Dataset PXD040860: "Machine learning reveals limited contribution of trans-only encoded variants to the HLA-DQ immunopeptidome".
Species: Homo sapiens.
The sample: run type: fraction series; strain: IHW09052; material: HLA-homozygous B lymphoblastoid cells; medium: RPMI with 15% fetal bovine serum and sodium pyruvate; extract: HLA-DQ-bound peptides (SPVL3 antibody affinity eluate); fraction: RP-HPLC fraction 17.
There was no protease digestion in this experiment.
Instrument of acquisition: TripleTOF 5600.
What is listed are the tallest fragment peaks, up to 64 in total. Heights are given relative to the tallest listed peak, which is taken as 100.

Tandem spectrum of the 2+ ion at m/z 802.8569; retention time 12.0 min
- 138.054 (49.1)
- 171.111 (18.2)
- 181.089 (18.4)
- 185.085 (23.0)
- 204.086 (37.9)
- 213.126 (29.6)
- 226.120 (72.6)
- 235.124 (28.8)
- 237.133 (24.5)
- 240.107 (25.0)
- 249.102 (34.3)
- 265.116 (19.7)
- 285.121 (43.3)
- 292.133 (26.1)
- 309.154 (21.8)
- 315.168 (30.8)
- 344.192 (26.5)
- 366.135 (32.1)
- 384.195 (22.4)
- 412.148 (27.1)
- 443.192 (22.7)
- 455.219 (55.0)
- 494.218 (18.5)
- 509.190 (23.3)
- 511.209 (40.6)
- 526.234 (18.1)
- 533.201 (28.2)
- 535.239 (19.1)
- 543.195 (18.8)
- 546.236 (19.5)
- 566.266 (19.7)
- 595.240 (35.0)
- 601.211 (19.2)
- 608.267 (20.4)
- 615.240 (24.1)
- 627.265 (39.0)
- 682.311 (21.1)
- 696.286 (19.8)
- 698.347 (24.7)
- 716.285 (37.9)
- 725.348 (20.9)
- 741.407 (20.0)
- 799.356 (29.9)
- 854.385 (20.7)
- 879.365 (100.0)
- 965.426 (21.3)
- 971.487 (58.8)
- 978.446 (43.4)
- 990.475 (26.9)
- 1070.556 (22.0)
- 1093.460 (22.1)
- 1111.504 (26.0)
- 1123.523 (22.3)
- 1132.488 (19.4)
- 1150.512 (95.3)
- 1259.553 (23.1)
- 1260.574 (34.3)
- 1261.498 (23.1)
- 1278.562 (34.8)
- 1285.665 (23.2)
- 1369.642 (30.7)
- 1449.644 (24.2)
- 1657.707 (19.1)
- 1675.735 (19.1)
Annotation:
m/z 285.121: y2 +EH
m/z 384.195: y3 +V
m/z 615.240: y5 +CQ
m/z 716.285: y6 +T
m/z 879.365: y7 +Y
m/z 978.446: y8 +V
m/z 1150.512: y10 +GD
m/z 1278.562: y11 +Q
m/z 455.219: b4
m/z 627.265: b6 +GD
m/z 990.475: b9 +VYT
m/z 1093.460: b10 +C
m/z 1449.644: b13 +QVE
m/z 1132.488: y10-H2O
m/z 1260.574: y11-H2O
m/z 1261.498: y11-NH3
m/z 309.154: b3-H2O
m/z 494.218: b5-H2O
m/z 171.111: a2
m/z 526.234: int PQQGD
Peptide candidates:
#1 TPQQGDVYTCQVEH	99%
Formula: C67H101N19O25S
Theoretical neutral mass: 1603.6937 Da
Precursor mass error: +3.5 ppm
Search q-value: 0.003
Taxon: Homo sapiens
Neutral mass: 1603.699 Da
Order not shown by the fragments: T1-Q3, G5-D6